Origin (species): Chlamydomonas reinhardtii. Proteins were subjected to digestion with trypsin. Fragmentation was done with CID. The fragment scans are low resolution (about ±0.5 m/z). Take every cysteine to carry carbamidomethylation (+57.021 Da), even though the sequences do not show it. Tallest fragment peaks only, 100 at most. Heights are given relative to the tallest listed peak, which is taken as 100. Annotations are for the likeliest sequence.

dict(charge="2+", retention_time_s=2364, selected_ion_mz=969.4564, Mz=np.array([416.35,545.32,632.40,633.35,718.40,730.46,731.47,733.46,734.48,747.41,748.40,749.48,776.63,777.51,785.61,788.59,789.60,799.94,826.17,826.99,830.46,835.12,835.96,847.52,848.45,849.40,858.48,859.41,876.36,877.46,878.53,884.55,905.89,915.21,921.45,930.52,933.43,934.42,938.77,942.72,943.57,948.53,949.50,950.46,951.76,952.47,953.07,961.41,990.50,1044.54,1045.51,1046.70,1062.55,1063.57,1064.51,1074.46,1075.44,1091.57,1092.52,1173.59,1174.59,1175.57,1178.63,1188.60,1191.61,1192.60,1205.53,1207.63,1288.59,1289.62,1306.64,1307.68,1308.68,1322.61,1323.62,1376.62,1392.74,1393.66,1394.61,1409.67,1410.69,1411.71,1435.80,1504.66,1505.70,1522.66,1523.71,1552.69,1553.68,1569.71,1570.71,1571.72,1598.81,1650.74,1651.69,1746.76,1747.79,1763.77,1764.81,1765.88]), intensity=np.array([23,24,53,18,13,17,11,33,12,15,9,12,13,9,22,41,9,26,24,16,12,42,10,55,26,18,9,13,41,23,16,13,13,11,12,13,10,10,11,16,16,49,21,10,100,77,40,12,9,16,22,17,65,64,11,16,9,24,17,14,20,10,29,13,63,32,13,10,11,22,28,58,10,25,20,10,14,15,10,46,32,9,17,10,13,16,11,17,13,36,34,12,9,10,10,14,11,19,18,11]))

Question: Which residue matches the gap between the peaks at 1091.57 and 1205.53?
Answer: The peaks are 113.96 apart, matching asparagine (N) with residue mass 114.04.

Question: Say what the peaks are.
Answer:
416.35,y3 +QIR
545.32,y4 +E
632.40,y5 +S
733.46,y6 +T
847.52,y7 +N
948.53,y8 +T
1062.55,y9 +N
1191.61,y10 +E
1322.61,y11 +M
1409.67,y12 +S
1569.71,y13 +C
785.61,y13++
835.12,y14++ +V
884.55,y15++ +V
747.41,b7
876.36,b8 +E
990.50,b9 +N
1091.57,b10 +T
1205.53,b11 +N
1306.64,b12 +T
1393.66,b13 +S
1522.66,b14 +E
1650.74,b15 +Q
1763.77,b16 +I
830.46,y7-NH3
930.52,y8-H2O
1044.54,y9-H2O
1045.51,y9-NH3
1173.59,y10-H2O
1174.59,y10-NH3
1552.69,y13-NH3
858.48,b8-H2O
1188.60,b11-NH3
1288.59,b12-H2O
1289.62,b12-NH3
1376.62,b13-NH3
1504.66,b14-H2O
1505.70,b14-NH3
633.35,y5 isotope
734.48,y6 isotope
748.40,b7 isotope
848.45,y7 isotope
877.46,b8 isotope
949.50,y8 isotope
1046.70,y9-NH3 isotope
1092.52,b10 isotope
1175.57,y10-NH3 isotope
1192.60,y10 isotope
1323.62,y11 isotope
1394.61,b13 isotope
1410.69,y12 isotope
1523.71,b14 isotope
1553.68,y13-NH3 isotope
1570.71,y13 isotope
1651.69,b15 isotope
1764.81,b16 isotope

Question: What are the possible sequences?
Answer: GLVVCSMENTNTSEQIR
Probability: 99%

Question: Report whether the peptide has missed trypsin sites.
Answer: No missed cleavages.

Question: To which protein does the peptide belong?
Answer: Uncharacterized protein (CHLRE_10g438500v5, A8IIT0), residues 302 to 318.

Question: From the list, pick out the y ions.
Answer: y3, y4, y5, y6, y7, y8, y9, y10, y11, y12, y13, y14 and y15.

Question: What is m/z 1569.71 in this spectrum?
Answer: m/z 1569.71 corresponds to y13, i.e. the last 13 residues (CSMENTNTSEQIR), charge 1+.